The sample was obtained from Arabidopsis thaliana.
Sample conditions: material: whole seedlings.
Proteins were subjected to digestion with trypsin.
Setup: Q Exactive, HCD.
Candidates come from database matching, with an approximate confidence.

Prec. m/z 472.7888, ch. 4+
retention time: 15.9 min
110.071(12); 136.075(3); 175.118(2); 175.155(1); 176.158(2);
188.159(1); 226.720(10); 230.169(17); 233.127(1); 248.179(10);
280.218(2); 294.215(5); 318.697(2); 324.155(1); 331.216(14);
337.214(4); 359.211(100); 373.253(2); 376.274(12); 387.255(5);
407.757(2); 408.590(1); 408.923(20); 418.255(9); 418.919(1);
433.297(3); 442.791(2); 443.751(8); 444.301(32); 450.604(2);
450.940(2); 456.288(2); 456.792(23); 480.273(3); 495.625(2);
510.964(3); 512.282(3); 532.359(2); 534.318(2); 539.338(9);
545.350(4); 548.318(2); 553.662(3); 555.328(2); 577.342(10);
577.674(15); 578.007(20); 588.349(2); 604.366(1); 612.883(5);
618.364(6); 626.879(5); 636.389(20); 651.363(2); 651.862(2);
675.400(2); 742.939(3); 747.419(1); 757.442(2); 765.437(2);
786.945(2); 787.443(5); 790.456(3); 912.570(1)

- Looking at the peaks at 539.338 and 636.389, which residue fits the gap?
  The step is 97.051; proline (P) has residue mass 97.053 and matches it.

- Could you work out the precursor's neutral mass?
  The expression (m/z − 1.00728) × 4 evaluates to 1887.126 Da.

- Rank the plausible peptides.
  (tmt)-K(tmt)WRPPEPYK(tmt)
Confidence: high

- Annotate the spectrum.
  376.274 -> y1+; 539.338 -> y2+; 636.389 -> y3+; 318.697 -> y3++; 765.437 -> y4+; 480.273 -> y6++; 651.363 -> y8++; 294.215 -> b1++; 387.255 -> b2++; 626.879 -> b6++; 418.255 -> b6+++; 675.400 -> b7++; 450.604 -> b7+++; 747.419 -> y4-H2O+; 912.570 -> b3-NH3+; 456.792 -> b3-NH3++; 618.364 -> b6-NH3++; 324.155 -> internal-PPE; 136.075 -> Imm-Y; 230.169 -> intact tag; 450.940 -> b7+++ iso1; 651.862 -> y8++ iso1

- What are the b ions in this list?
  b1, b2, b6 and b7.

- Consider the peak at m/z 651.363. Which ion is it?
  The ion y8++ gives the peak at m/z 651.363; it corresponds to the last 8 residues (WRPPEPYK), charge 2+.

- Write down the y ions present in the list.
  y1, y2, y3, y4, y6 and y8.